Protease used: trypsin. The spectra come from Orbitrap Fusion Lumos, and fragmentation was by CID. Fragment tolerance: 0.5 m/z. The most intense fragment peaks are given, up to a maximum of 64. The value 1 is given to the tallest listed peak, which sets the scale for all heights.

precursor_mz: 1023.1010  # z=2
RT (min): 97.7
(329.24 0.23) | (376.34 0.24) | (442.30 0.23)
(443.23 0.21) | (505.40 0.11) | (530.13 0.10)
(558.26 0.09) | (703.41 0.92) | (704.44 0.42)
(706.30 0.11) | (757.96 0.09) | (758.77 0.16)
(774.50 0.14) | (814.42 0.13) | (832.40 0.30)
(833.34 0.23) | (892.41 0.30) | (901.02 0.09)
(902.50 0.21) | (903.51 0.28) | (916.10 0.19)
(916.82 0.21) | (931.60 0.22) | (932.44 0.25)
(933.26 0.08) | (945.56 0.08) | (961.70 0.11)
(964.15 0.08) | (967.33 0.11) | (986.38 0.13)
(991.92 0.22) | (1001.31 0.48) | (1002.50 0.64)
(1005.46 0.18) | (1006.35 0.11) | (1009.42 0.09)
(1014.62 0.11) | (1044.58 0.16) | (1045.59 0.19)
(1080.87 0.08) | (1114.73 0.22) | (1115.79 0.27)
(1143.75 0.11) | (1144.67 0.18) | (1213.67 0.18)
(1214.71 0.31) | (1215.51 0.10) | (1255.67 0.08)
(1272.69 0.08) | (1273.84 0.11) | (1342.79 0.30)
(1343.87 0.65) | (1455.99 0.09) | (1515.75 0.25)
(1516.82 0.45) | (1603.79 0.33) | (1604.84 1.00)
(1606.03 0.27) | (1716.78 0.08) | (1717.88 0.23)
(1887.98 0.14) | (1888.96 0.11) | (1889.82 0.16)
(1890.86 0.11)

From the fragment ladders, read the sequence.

Converting the precursor at m/z 1023.1010 (2+) to neutral mass gives 2044.187 Da.

y-ion ladder, read starting at the C-terminus, from H2O plus a proton (19.018):
y1 376.34: +357.32 = K(+229.16)
y2 505.40: +129.06 = E
y4 703.41: +198.01 = possibly P + T, or V + V
y5 832.40: +128.99 = E
y6 931.60: +99.20 = V
y7 1044.58: +112.98 = L/I
y8 1143.75: +99.17 = V
y9 1272.69: +128.94 = E
y? 1603.79: +331.10 = an open gap
y? 1716.78: +112.99 = L/I
Remaining mass between the last y ion and MH+: 328.41 = V with the terminal +229.16

The b series is read from the N-terminus and starts from a proton (1.007):
b1 329.24: +328.23 = V with the terminal +229.16
b2 442.30: +113.06 = L/I
b? 902.50: +460.20 = an open gap
b? 1001.31: +98.81 = V
b? 1114.73: +113.42 = L/I
b? 1213.67: +98.94 = V
b? 1342.79: +129.12 = E

Combined: [+229.1629]-VL<gap 331.10>EVLVE<gap 198.01>EK[+229.1629]. These steps give only the mass of each gap. L stands for leucine or isoleucine, which have the same mass.

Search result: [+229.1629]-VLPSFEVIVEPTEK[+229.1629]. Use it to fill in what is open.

PSF weighs 331.153, for the gap of 331.10.
PT weighs 198.100, for the gap of 198.01.
Whole peptide: calculated 2044.186 Da, measured 2044.187.

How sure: near certain
Labelled peaks: y1+ at 376.34; y2+ at 505.40; y4+ at 703.41; y5+ at 832.40; y6+ at 931.60; y7+ at 1044.58; y8+ at 1143.75; y9+ at 1272.69; y12+ at 1603.79; y13+ at 1716.78; b1+ at 329.24; b2+ at 442.30; b6+ at 902.50; b7+ at 1001.31; b8+ at 1114.73; b9+ at 1213.67; b10+ at 1342.79; y5-H2O+ at 814.42; y9-NH3+ at 1255.67; y4+ 13C at 704.44